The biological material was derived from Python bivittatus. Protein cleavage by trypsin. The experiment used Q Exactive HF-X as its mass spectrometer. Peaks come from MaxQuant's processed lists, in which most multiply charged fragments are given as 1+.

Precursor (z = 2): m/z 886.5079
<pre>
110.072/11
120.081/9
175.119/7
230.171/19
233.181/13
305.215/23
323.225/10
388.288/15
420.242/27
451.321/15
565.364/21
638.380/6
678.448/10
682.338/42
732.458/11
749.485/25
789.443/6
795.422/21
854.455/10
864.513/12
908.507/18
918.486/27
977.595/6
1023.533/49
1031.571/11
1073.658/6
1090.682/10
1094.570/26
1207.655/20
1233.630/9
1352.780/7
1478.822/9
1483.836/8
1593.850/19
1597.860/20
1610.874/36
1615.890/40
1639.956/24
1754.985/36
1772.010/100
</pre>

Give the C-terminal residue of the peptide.
The residue is asparagine (N).

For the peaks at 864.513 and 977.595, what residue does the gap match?
The separation is 113.082, consistent with leucine or isoleucine (L/I) at residue mass 113.084.

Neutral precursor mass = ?
The neutral mass is 1771.001 Da, from (m/z − 1.00728) × 2.

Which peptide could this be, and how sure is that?
[TMTpro]-DFDLLDALK[TMTpro]N (confidence 0.99)

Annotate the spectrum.
120.08 is imm. F; 305.22 is whole tag; 420.24 is b1; 565.36 is y2; 678.45 is y3; 682.34 is b3; 732.46 is y4-NH3; 749.49 is y4; 795.42 is b4; 864.51 is y5; 908.51 is b5; 977.60 is y6; 1023.53 is b6; 1073.66 is y7-NH3; 1090.68 is y7; 1094.57 is b7; 1207.66 is b8; 1352.78 is y9; 1639.96 is b9; 1772.01 is precursor